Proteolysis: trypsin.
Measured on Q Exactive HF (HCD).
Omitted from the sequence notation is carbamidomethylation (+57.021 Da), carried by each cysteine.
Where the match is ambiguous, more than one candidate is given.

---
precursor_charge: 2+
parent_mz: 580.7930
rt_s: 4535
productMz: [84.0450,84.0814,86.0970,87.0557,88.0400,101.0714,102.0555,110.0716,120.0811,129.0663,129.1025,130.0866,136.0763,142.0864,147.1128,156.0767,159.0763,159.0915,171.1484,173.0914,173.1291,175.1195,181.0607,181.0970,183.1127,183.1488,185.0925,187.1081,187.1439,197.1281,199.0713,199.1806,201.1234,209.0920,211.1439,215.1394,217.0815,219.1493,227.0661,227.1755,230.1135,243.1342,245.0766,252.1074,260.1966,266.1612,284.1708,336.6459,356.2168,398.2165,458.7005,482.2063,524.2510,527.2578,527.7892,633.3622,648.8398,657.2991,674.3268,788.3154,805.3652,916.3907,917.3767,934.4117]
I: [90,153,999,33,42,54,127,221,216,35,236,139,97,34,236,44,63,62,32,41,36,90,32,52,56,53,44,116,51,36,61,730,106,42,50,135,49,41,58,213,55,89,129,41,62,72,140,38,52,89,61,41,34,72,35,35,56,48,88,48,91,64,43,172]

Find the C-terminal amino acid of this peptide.
K, that is, lysine.

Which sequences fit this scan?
{"LIEMFENHK": "99%"}

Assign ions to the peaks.
84.0450 is imm E-18; 84.0814 is imm K-17; 86.0970 is imm L/I; 87.0557 is imm N; 102.0555 is imm E; 110.0716 is imm H; 120.0811 is imm F; 129.1025 is y(1)-18; 130.0866 is y(1)-17; 147.1128 is y(1); 199.1806 is a(2); 215.1394 is internal IE-28; 227.1755 is b(2); 243.1342 is internal IE; 252.1074 is internal NH; 266.1612 is y(2)-18; 284.1708 is y(2); 356.2168 is b(3); 398.2165 is y(3); 458.7005 is y(7)-18^2; 524.2510 is y(8)^2; 527.2578 is y(4); 657.2991 is y(5)-17; 674.3268 is y(5); 805.3652 is y(6); 916.3907 is y(7)-18; 917.3767 is y(7)-17; 934.4117 is y(7)